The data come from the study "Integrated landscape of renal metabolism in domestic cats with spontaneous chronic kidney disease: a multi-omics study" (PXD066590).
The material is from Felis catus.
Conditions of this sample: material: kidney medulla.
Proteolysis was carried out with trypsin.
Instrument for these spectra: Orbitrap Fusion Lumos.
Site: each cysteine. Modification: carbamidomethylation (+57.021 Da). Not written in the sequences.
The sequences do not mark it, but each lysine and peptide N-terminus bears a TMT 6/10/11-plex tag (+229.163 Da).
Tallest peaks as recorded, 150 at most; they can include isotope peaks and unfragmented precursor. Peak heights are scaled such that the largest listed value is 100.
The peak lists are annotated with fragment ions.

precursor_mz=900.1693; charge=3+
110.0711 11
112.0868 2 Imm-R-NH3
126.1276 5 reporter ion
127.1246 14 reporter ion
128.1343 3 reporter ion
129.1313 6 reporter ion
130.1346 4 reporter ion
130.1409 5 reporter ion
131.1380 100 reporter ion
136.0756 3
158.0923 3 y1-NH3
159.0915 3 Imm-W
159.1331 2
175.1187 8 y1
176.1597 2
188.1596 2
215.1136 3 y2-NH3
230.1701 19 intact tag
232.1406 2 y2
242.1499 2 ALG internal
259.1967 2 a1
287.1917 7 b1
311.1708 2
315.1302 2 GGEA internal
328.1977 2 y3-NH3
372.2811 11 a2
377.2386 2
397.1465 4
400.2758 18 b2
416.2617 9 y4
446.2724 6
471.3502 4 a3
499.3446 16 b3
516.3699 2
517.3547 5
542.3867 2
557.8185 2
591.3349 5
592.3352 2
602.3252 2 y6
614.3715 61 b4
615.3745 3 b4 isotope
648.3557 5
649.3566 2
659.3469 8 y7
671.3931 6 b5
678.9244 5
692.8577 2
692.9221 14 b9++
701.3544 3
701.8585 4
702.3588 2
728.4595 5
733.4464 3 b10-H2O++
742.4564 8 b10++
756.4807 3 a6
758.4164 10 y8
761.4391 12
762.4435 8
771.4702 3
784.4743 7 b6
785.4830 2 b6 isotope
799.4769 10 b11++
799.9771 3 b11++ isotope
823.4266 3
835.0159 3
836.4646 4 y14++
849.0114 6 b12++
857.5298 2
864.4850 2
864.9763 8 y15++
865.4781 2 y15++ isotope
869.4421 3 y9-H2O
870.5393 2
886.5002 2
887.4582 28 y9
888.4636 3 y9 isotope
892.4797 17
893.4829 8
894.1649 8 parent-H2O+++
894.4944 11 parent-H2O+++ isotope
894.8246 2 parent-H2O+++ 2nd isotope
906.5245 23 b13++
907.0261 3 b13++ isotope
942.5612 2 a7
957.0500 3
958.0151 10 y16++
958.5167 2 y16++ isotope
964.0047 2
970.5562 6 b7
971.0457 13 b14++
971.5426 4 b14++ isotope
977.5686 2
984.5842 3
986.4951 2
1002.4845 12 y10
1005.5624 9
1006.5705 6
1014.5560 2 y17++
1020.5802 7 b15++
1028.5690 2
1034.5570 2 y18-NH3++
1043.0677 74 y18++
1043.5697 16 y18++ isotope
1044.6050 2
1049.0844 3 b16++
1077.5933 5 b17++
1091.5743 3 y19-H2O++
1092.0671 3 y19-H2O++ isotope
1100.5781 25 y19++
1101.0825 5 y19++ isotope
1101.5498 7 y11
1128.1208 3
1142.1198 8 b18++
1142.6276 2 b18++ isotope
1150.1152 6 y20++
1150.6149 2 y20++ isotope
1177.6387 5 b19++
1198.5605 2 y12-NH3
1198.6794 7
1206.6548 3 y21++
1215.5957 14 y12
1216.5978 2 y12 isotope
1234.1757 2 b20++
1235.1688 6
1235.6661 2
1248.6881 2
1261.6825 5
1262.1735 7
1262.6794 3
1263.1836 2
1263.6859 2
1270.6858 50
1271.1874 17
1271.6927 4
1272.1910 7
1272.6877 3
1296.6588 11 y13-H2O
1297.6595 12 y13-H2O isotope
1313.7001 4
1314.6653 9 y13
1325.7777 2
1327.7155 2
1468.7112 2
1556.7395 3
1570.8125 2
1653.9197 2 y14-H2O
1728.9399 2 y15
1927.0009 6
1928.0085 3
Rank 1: GLVN(deam)GLWGKVNVDEVGGEALGR
Estimated confidence: 99%
Formula: C114[13C]8H198N30[15N]2O36; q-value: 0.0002; Source protein: Hemoglobin subunit beta-A/B (HBB, P07412); Organism: Felis catus; Order taken from the database: none